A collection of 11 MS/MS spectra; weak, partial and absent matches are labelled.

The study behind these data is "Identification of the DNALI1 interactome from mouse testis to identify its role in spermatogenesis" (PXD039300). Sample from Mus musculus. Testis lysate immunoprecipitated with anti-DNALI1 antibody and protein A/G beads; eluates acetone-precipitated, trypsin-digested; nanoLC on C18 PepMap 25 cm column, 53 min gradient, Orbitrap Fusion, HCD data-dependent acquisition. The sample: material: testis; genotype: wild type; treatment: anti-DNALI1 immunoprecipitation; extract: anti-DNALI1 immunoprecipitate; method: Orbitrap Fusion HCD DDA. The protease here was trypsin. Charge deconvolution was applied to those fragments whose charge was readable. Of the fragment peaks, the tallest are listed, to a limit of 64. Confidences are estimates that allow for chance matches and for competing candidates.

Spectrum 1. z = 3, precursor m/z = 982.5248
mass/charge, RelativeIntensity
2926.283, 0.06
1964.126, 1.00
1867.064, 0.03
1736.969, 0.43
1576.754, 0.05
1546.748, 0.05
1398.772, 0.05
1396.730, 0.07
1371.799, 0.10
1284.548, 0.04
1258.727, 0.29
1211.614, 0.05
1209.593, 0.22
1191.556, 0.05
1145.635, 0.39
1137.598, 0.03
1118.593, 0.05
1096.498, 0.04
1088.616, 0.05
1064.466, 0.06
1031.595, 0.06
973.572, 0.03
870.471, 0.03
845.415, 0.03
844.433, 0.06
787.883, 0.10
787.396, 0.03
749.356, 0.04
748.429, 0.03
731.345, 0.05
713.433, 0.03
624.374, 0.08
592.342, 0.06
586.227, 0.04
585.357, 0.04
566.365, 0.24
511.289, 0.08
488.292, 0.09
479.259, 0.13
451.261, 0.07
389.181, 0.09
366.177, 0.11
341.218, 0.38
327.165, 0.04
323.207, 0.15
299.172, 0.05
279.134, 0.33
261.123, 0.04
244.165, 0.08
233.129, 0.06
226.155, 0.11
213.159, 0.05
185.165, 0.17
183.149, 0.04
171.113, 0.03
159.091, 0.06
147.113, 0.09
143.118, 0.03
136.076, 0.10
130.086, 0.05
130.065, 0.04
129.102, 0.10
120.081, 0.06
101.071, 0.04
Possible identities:
1. IPKPSTPPGSSC(cam)PPGNILGGPSVFIFPPK - good, 90%
PTMs: carbamidomethylation on C12 | Molecular formula: C137H213N33O37S
Assigned peaks: 120.081 [imm. F], 129.102 [y1-18], 130.086 [y1-17], 147.113 [y1], 171.113 [y3(2+)], 183.149 [a2], 226.155 [y2-18], 244.165 [y2], 323.207 [y3-18], 341.218 [y3], 366.177 [int. PPGN], 479.259 [int. PPGNI], 488.292 [y4], 511.289 [int. PKPST], 586.227 [int. PPGSSC(cam)], 592.342 [int. PPGNIL], 624.374 [b6], 748.429 [y6], 787.883 [b16(2+)], 844.433 [b17(2+)], 1031.595 [y9], 1088.616 [y10], 1145.635 [y11], 1209.593 [b12], 1258.727 [y12], 1371.799 [y13], 1736.969 [y17]

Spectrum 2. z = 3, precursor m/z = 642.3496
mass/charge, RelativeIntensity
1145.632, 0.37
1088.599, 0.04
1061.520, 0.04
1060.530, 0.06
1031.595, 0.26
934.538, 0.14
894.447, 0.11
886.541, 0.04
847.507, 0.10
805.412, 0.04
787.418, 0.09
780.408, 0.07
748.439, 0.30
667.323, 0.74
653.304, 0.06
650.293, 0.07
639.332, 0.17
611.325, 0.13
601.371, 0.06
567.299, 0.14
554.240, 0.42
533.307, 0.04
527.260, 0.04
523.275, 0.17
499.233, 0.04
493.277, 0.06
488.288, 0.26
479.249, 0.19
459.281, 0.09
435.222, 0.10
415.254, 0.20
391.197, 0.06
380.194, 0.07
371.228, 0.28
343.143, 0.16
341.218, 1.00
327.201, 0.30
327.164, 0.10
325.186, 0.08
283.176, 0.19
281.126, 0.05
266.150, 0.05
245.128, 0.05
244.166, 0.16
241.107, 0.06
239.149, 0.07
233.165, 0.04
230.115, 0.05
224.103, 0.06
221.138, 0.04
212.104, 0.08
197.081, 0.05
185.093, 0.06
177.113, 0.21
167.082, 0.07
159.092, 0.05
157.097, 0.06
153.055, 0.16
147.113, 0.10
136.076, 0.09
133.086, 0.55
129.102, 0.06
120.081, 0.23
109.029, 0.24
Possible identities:
1. C(pam)PAPNLLGGPSVFIFPPK - fair, 70%
Assigned peaks: 120.081 [imm. F], 129.102 [y1-18], 147.113 [y1], 157.097 [int. PS-28], 167.082 [int. PS-18], 185.093 [int. PS], 212.104 [int. PN], 244.166 [y2], 245.128 [int. FP], 266.150 [int. PAP], 325.186 [int. PNL], 341.218 [y3], 343.143 [b3], 380.194 [int. PAPN], 488.288 [y4], 493.277 [int. PAPNL], 554.240 [b5], 601.371 [y5], 639.332 [a6], 650.293 [b6-17], 667.323 [b6], 748.439 [y6], 780.408 [b7], 847.507 [y7], 894.447 [b9], 934.538 [y8], 1031.595 [y9], 1060.530 [b11-18], 1145.632 [y11]

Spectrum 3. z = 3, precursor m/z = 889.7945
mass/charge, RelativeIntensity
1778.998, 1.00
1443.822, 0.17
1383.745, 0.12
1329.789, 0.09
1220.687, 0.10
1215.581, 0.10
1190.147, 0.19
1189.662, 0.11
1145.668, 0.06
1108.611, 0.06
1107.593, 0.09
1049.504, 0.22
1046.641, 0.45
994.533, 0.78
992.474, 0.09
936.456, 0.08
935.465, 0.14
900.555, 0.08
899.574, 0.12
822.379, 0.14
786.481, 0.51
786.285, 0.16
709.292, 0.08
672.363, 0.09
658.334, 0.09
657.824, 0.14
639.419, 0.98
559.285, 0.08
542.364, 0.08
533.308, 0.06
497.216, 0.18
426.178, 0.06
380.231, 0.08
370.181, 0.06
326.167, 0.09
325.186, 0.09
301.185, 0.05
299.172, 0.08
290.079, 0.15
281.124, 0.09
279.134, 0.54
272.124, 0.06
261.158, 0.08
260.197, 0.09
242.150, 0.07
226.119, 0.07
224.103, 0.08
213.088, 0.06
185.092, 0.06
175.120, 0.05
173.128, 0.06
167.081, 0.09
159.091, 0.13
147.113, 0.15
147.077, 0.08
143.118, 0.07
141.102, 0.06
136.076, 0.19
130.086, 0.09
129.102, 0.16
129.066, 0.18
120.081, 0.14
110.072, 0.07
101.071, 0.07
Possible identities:
1. EC(cam)PPC(cam)AAPDLLGGPSVFIFPPK(cam)IK - tentative, 40%
Assigned peaks: 120.081 [imm. F], 129.102 [y1-18], 130.086 [y1-17], 147.113 [y1], 260.197 [y2], 290.079 [b2], 325.186 [int. LGGP], 380.231 [int. PPK(cam)], 426.178 [int. PPC(cam)A], 497.216 [int. PPC(cam)AA], 542.364 [y4], 639.419 [y5], 786.285 [b7], 786.481 [y6], 899.574 [y7], 1046.641 [y8], 1189.662 [y22(2+)], 1329.789 [y11], 1443.822 [y13]

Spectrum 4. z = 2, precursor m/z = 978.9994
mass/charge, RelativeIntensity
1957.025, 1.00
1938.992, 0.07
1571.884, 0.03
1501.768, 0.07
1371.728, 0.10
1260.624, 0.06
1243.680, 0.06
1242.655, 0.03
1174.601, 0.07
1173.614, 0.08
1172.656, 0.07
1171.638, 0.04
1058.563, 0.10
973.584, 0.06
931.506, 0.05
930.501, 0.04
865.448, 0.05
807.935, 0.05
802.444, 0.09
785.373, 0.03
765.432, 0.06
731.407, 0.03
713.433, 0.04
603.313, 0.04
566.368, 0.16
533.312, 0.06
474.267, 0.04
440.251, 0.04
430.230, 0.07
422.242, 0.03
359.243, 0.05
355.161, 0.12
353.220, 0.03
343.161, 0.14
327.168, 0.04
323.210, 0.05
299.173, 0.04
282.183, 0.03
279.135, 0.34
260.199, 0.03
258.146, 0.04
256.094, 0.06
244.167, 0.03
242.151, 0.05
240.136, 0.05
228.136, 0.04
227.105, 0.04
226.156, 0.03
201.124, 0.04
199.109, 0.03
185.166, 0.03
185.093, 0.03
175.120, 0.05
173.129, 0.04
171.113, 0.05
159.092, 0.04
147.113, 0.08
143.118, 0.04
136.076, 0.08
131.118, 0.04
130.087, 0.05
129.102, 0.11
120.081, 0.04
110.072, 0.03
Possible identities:
1. LNDLEEALQ(deam)QAKEDLAR - speculative, 35%
2. LNDLEEALQQ(deam)AKEDLAR - speculative, 20%
These differ only in where the modification sits.
Assigned peaks, assuming the first: 175.120 [y1], 228.136 [b2], 343.161 [b3], 359.243 [y3], 474.267 [y4], 603.313 [y5], 731.407 [y6], 785.373 [b7], 802.444 [y7], 807.935 [y14(2+)], 865.448 [y15(2+)], 930.501 [y8], 1172.656 [y10], 1243.680 [y11], 1501.768 [y13]

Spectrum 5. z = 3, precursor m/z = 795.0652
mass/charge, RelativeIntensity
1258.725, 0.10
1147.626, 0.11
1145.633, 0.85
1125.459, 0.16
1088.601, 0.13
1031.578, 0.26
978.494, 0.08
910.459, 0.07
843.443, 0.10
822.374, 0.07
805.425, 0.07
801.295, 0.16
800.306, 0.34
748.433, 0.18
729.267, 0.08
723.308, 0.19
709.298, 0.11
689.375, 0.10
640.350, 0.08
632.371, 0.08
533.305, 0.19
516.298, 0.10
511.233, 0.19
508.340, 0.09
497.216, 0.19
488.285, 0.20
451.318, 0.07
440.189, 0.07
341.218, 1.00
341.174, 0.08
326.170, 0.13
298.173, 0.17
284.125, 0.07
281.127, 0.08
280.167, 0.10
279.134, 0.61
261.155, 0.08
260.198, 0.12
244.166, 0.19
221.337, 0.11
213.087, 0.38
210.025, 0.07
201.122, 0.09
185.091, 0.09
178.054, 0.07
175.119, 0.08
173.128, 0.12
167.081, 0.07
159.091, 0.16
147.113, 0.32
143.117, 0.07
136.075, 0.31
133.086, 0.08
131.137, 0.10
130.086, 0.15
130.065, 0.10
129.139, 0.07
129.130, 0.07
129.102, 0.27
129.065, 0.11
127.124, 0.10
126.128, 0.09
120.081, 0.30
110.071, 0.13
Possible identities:
1. E(me)C(cam)PPC(cam)AAPDLLGGPSVFIFPPK - good, 85%
PTMs: methylation on E1, carbamidomethylation on C2 and carbamidomethylation on C5 | Molecular formula: C110H167N25O30S2
Assigned peaks: 120.081 [imm. F], 129.102 [y1-18], 130.086 [y1-17], 147.113 [y1], 167.081 [int. PS-18], 185.091 [int. PS], 213.087 [int. PD], 244.166 [y2], 284.125 [int. APD], 326.170 [int. PDL], 341.218 [y3], 488.285 [y4], 497.216 [int. PPC(cam)AA], 516.298 [y9(2+)], 729.267 [b6], 748.433 [y6], 800.306 [b7], 1031.578 [y9], 1088.601 [y10], 1125.459 [b10], 1145.633 [y11], 1258.725 [y12]

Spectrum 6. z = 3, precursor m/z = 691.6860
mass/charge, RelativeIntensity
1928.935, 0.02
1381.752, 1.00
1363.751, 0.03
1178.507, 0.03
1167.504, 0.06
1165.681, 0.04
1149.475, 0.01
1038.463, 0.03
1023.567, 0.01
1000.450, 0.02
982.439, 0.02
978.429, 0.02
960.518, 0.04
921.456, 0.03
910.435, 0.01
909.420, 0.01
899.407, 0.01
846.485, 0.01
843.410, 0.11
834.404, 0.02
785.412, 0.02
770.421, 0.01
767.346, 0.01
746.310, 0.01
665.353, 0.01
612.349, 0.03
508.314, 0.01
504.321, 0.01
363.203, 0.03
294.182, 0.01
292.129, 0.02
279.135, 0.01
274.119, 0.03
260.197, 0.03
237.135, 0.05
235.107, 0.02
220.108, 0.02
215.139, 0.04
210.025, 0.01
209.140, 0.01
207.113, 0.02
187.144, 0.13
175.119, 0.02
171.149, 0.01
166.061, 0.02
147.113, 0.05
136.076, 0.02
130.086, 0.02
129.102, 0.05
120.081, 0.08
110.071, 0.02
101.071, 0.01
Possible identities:
1. VHPSYNSNTLNNDIMLIK - firm, 99%
PTMs: none | Molecular formula: C90H145N25O29S | From protein: Serine protease 1 (PRSS1, P00760) | Cleavage: one end was not made by the enzyme
Assigned peaks: 110.071 [imm. H], 129.102 [y1-18], 130.086 [y1-17], 136.076 [imm. Y], 147.113 [y1], 187.144 [y3(2+)], 209.140 [a2], 237.135 [b2], 260.197 [y2], 504.321 [y4], 767.346 [b7-18], 899.407 [b8], 960.518 [y8], 982.439 [b9-18], 1000.450 [b9]

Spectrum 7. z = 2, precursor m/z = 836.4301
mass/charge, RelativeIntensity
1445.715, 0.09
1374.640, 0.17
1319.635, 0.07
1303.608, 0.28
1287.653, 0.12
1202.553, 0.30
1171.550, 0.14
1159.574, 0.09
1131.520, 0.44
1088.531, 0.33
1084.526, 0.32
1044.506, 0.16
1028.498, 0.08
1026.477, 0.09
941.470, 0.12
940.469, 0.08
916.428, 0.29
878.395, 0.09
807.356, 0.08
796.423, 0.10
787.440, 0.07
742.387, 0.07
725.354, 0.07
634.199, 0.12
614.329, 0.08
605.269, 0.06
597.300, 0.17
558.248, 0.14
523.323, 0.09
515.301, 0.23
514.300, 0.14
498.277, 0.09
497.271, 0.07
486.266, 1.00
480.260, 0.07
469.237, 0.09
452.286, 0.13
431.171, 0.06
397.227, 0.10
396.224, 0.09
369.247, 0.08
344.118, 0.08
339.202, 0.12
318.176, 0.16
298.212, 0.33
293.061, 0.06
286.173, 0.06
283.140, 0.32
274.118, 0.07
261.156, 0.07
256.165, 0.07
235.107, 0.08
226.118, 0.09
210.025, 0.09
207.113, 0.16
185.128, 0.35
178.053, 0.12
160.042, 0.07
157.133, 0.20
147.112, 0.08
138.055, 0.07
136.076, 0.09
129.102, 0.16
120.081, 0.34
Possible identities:
1. ALLATASQC(pam)QQPAGNK - good, 90%
PTMs: propionamide on C9 | Molecular formula: C69H118N22O24S | From protein: Adenylyl cyclase-associated protein 1 (Cap1, P40124)
Assigned peaks: 129.102 [y1-18], 147.112 [y1], 157.133 [a2], 185.128 [b2], 226.118 [int. QP], 261.156 [y2], 286.173 [int. LAT], 298.212 [b3], 318.176 [y3], 369.247 [b4], 431.171 [int. QC(pam)Q], 452.286 [b5-18], 469.237 [y5-17], 486.266 [y5], 523.323 [b6-18], 597.300 [y6-17], 614.329 [y6], 725.354 [y7-17], 742.387 [y7], 916.428 [y8], 1131.520 [y10], 1202.553 [y11], 1303.608 [y12], 1374.640 [y13]

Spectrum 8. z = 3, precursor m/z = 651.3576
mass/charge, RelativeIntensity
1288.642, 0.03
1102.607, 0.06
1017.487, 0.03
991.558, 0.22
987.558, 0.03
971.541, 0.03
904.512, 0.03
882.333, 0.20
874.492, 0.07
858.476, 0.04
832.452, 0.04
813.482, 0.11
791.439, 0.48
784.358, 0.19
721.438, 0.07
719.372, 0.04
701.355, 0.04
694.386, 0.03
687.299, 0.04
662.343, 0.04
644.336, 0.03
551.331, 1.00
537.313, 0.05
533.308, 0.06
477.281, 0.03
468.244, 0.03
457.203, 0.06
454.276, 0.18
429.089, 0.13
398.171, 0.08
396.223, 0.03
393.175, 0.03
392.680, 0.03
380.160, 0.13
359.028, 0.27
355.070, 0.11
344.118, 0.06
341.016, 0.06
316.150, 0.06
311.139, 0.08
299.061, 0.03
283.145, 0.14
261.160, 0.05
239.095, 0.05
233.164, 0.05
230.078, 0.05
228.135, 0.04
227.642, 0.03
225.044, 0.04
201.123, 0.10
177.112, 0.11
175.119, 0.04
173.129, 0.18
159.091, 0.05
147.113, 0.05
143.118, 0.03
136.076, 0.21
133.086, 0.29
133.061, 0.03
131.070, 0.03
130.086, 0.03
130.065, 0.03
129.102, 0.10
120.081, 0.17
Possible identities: unknown

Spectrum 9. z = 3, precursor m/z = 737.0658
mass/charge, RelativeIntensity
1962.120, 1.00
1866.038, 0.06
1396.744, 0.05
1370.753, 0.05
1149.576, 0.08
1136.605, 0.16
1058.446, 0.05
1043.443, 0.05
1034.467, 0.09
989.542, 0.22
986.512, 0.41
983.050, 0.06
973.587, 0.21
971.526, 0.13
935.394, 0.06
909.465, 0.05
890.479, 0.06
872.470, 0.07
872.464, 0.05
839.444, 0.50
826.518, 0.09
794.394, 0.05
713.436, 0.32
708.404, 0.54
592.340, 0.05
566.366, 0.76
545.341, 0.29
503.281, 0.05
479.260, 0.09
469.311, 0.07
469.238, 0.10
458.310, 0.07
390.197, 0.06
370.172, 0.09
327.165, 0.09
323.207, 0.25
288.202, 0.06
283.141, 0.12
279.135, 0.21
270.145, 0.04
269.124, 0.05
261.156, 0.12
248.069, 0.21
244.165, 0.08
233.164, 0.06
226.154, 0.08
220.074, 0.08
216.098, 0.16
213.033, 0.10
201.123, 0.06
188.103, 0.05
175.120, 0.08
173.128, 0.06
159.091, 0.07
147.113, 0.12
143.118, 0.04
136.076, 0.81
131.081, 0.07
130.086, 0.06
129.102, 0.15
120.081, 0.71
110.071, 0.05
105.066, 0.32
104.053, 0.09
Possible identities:
1. SC(cam)PPGNILGGPSVFIFPPKPK - good, 90%
PTMs: carbamidomethylation on C2 | Molecular formula: C104H161N25O26S | Cleavage: one end was not made by the enzyme
Assigned peaks: 120.081 [imm. F], 129.102 [y1-18], 130.086 [y1-17], 147.113 [y1], 220.074 [a2], 226.154 [y2-18], 244.165 [y2], 248.069 [b2], 269.124 [int. PGN], 323.207 [int. PPK], 469.311 [y4], 479.260 [int. PPGNI], 566.366 [y5], 713.436 [y6], 826.518 [y7], 973.587 [y8], 1962.120 [y19]

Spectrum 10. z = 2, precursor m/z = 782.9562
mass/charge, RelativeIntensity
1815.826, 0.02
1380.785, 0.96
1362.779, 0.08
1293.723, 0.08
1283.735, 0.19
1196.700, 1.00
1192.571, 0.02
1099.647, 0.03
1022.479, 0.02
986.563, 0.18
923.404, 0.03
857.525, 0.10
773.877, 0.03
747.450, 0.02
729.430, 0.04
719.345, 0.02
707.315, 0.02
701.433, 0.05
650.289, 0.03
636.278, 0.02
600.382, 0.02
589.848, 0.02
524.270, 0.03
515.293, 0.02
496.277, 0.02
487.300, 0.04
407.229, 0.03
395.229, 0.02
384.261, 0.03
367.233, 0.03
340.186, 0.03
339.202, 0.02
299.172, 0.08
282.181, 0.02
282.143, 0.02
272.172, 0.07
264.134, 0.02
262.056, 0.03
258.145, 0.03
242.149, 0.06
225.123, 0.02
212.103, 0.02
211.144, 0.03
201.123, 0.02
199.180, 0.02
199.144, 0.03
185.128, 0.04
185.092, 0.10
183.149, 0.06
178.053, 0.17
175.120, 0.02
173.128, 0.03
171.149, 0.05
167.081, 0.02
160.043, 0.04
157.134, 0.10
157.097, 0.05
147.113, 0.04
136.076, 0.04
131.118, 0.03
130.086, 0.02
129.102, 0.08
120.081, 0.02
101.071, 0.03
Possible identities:
1. ALPSPIEK(fo)TISKPR - fair, 80%
2. ALPSPIEKT(fo)ISKPR - speculative, 10%
These differ only in where the modification sits.
Assigned peaks, assuming the first: 157.097 [int. PS-28], 157.134 [a2], 167.081 [int. PS-18], 173.128 [int. IS-28], 175.120 [y1], 183.149 [int. LP-28], 185.092 [int. PS], 185.128 [b2], 201.123 [int. IS], 211.144 [int. LP], 258.145 [int. K(fo)T], 264.134 [int. PSP-18], 272.172 [y2], 282.143 [int. PSP], 282.181 [b3], 340.186 [int. PIE], 395.229 [int. LPSP], 487.300 [y4], 496.277 [int. PIEK(fo)], 524.270 [int. PSPIE], 589.848 [y10-18(2+)], 600.382 [y5], 701.433 [y6], 857.525 [y7], 986.563 [y8], 1099.647 [y9], 1196.700 [y10], 1283.735 [y11], 1362.779 [y12-18], 1380.785 [y12]

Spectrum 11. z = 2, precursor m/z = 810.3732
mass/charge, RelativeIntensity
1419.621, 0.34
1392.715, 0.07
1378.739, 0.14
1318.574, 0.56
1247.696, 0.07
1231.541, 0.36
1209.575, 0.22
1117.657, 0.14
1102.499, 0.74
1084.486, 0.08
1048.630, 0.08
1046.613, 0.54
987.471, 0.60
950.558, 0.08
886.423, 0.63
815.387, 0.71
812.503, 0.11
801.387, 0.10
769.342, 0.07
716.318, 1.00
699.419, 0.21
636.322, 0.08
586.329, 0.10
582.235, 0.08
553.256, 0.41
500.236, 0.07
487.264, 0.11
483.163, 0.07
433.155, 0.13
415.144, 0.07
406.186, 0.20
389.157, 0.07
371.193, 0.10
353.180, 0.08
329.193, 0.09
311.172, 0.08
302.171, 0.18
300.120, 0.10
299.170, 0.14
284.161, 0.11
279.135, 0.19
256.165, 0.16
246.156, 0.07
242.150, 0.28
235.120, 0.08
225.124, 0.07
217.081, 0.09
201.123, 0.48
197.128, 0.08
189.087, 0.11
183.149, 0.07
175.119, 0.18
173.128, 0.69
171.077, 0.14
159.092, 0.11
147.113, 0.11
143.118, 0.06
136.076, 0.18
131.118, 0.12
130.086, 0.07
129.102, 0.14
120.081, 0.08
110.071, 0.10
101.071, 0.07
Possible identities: unknown